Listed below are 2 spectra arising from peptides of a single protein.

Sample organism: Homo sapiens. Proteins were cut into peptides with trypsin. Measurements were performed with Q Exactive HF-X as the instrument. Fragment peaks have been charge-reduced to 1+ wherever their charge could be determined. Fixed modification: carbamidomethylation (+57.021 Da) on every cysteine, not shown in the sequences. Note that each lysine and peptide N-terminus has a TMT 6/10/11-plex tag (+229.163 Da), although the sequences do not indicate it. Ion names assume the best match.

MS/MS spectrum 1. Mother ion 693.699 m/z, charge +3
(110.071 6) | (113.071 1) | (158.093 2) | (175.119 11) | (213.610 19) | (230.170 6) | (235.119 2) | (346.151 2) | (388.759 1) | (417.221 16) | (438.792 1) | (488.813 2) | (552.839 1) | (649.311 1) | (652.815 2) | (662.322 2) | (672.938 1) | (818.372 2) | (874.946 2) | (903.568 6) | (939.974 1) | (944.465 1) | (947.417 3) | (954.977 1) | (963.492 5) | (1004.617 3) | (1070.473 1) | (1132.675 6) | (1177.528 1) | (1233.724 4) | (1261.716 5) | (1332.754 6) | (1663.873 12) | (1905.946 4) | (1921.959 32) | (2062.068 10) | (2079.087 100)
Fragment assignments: 175.119 is y1+ +R; 417.221 is y3+ +QN; 818.372 is y7+; 947.417 is y8+ +E; 874.946 is y13++; 903.568 is b4+; 1004.617 is b5+ +T; 1132.675 is b6+ +Q; 1261.716 is b7+ +E; 1332.754 is b8+ +A; 158.093 is y1-NH3+; 1233.724 is a7+; 2079.087 is precursor+; 230.170 is whole tag
Sequence: TSKQTQEATNDQNR [near certain]

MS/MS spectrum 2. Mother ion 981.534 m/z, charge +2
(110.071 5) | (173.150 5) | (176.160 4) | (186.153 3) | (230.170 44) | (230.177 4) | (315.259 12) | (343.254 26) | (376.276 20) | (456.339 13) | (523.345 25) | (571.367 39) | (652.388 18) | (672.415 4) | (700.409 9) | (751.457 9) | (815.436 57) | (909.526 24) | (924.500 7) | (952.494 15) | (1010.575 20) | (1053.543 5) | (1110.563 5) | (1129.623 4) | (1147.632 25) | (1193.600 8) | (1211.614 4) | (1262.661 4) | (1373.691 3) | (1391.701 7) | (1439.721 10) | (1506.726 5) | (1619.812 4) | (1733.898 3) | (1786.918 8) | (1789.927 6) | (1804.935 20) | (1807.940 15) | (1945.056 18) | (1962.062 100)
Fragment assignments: 376.276 is y1+ +K; 523.345 is y2+ +F; 652.388 is y3+ +E; 751.457 is y4+ +V; 909.526 is y6+ +GT; 1010.575 is y7+ +T; 1147.632 is y8+ +H; 1262.661 is y9+ +D; 1391.701 is y10+ +E; 1506.726 is y11+ +D; 1619.812 is y12+ +L; 343.254 is b1+ +L; 456.339 is b2+ +L; 571.367 is b3+ +D; 700.409 is b4+ +E; 815.436 is b5+ +D; 952.494 is b6+ +H; 1053.543 is b7+ +T; 1110.563 is b8+ +G; 1211.614 is b9+ +T; 1439.721 is b11+ +VE; 1129.623 is y8-H2O+; 1373.691 is y10-H2O+; 1193.600 is b9-H2O+; 315.259 is a1+; 672.415 is a4+; 924.500 is a6+; 1962.062 is precursor+; 110.071 is H immonium; 230.170 is whole tag
Sequence: LLDEDHTGTVEFK [near certain]

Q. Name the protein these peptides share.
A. Cornulin (CRNN, Q9UBG3).

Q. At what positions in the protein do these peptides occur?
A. LLDEDHTGTVEFK (60-72), TSKQTQEATNDQNR (253-266).

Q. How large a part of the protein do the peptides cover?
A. Out of 495 residues, 27; that is 5%.